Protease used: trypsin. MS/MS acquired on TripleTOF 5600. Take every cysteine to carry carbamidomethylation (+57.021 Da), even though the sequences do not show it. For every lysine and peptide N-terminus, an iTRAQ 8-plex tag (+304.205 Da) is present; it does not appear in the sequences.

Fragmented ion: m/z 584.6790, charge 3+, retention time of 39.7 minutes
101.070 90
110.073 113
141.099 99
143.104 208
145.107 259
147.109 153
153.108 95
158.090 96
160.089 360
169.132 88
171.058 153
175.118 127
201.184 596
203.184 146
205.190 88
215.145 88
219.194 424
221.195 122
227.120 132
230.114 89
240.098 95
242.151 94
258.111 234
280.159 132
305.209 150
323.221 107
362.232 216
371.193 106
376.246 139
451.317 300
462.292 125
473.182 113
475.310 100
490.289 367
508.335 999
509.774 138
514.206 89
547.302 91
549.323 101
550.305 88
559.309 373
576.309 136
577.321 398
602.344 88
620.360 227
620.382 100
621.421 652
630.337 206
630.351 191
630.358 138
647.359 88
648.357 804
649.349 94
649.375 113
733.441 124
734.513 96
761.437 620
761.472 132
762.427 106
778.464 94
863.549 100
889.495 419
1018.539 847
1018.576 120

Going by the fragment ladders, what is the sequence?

Precursor at m/z 584.6790 and 3+, hence neutral mass 1751.015 Da.

y fragments, read from the C-terminus, starting with one water and one proton (19.018):
y1 451.317: +432.299 = K(+304.21)
y2 508.335: +57.018 = G
y3 621.421: +113.086 = L/I
y4 734.513: +113.092 = L/I
y5 863.549: +129.036 = E
The last y ion falls 888.47 short of MH+, which corresponds to a gap, not read here

Starting from a proton (1.007), the b series reads from the N-terminus:
b1 362.232: +361.225 = G with the terminal +304.21
b2 490.289: +128.057 = Q
b3 577.321: +87.032 = S
b4 648.357: +71.036 = A
b5 761.437: +113.080 = L/I
b6 889.495: +128.058 = Q
b7 1018.539: +129.044 = E

Peptide: GQSALQEILGK | calculated mass: 1751.040 Da. Caveat: nothing in these steps tells L from I.

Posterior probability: 99%
Peak identities: [(451.317, "y1"), (508.335, "y2"), (621.421, "y3"), (734.513, "y4"), (863.549, "y5"), (362.232, "b1"), (490.289, "b2"), (577.321, "b3"), (648.357, "b4"), (761.437, "b5"), (889.495, "b6"), (1018.539, "b7"), (559.309, "b3-H2O"), (630.351, "b4-H2O"), (462.292, "a2"), (549.323, "a3"), (620.360, "a4"), (733.441, "a5"), (371.193, "internal-LQE"), (101.070, "Q immonium"), (305.209, "cleaved tag")]